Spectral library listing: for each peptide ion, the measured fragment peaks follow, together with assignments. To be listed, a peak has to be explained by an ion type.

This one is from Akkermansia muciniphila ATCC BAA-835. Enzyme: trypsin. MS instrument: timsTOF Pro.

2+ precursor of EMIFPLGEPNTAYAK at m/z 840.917
233.094	66	a2
261.091	161	b2
356.162	107	b3-H2O
374.173	488	b3
381.214	56	y3
493.246	124	a4
503.229	87	b4-H2O
521.240	242	b4
618.294	89	b5
654.334	434	y12^2+
731.377	72	b6
764.393	215	y7
893.428	112	y8
917.437	56	b8
950.451	217	y9
1063.543	71	y10
1160.591	999	y11
1307.659	710	y12
1420.746	100	y13
Confidence: 99%

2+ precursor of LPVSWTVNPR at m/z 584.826
292.200	31	b3-H2O
310.212	18	b3
369.189	23	y3-NH3
375.161	22	SWT internal
379.233	54	b4-H2O
386.211	27	y3
397.240	37	b4
470.234	45	PVSW internal
479.751	21	y8^2+
485.281	98	y4
519.280	49	y9-H2O^2+
565.303	40	b5-H2O
666.365	30	b6-H2O
684.365	119	b6
772.406	297	y6
841.431	40	y7-H2O
859.436	744	y7
940.492	27	y8-H2O
958.506	276	y8
1055.562	47	y9
1168.646	999	precursor
Confidence: 99%

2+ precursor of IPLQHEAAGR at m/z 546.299
306.218	18	b3-H2O
324.229	12	b3
339.201	71	PLQ internal
374.213	45	y4
375.685	21	y7-H2O^2+
452.288	18	b4
481.241	16	y9-NH3^2+
503.254	89	y5
537.289	25	precursor-H2O^2+
623.286	15	y6-NH3
640.320	18	y6
750.366	17	y7-H2O
751.349	43	y7-NH3
768.371	141	y7
881.457	113	y8
961.475	36	y9-NH3
978.509	753	y9
1091.593	999	precursor
Confidence: 99%

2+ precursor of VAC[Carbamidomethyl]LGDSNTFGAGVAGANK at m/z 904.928
313.136	19	b3-H2O
331.143	159	b3
332.196	32	y3
389.212	98	y4
444.224	54	b4
460.250	70	y5
473.250	23	a5
501.245	49	b5
616.268	30	b6
616.341	154	y7
687.374	41	y8
703.312	27	b7
739.862	26	y16^2+
744.398	118	y9
817.341	38	b8
891.462	56	y10
992.519	60	y11
1365.633	40	y15
1620.741	42	y17-H2O
1638.750	263	y17
1709.777	61	y18
1808.852	999	precursor
Confidence: 99%